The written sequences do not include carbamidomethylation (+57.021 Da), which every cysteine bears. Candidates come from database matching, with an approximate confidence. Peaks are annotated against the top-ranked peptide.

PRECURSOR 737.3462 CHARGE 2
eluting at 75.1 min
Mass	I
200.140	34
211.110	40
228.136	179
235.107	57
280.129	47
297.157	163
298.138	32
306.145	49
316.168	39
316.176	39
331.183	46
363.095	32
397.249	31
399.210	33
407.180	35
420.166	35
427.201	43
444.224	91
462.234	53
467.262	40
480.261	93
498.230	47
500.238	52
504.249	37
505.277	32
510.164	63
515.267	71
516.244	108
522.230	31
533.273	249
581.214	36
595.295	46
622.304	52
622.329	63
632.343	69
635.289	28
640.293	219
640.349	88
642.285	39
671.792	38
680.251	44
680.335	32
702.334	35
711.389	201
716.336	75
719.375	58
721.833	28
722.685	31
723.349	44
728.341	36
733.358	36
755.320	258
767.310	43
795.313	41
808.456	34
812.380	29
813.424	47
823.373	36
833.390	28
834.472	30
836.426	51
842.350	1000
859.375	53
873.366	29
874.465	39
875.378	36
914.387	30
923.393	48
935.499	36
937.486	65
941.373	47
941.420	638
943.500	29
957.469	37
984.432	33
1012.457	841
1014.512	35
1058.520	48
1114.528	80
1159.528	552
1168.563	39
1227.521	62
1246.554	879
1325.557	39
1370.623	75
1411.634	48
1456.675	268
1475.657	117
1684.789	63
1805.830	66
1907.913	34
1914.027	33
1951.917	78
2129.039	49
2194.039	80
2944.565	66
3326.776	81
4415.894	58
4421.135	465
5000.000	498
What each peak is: 480.261 is y3 +FWK; 640.293 is y4 +C; 755.320 is y5 +D; 842.350 is y6 +S; 941.420 is y7 +V; 1012.457 is y8 +A; 1159.528 is y9 +F; 1246.554 is y10 +S; 228.136 is b2 +NL; 462.234 is b4 +SF; 533.273 is b5 +A; 632.343 is b6 +V; 719.375 is b7 +S; 316.168 is y2-NH3; 211.110 is b2-NH3; 297.157 is b3-H2O; 298.138 is b3-NH3; 444.224 is b4-H2O; 515.267 is b5-H2O; 516.244 is b5-NH3; 200.140 is a2; 505.277 is a5; 728.341 is precursor-H2O++; 235.107 is internal SF; 306.145 is internal SFA; 363.095 is internal SDC; 510.164 is internal SDCF
Peptide call: NLSFAVSDCFWK
Estimated confidence: almost certain
Modifications: only the fixed ones
Molecular formula: C68H96N16O19S
Calculated monoisotopic mass: 1472.6758 Da
Intensity explained: 56%
Bonds covered: 8 of 11
Measured neutral mass: 1472.678 Da
Order not fixed by the main ion series: N1-L2, F10-K12

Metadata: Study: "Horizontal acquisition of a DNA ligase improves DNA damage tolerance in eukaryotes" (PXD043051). The sample comes from Adineta vaga. Sample details: material: whole animal soluble protein extract. Digestion: trypsin. Acquisition was done on timsTOF Pro.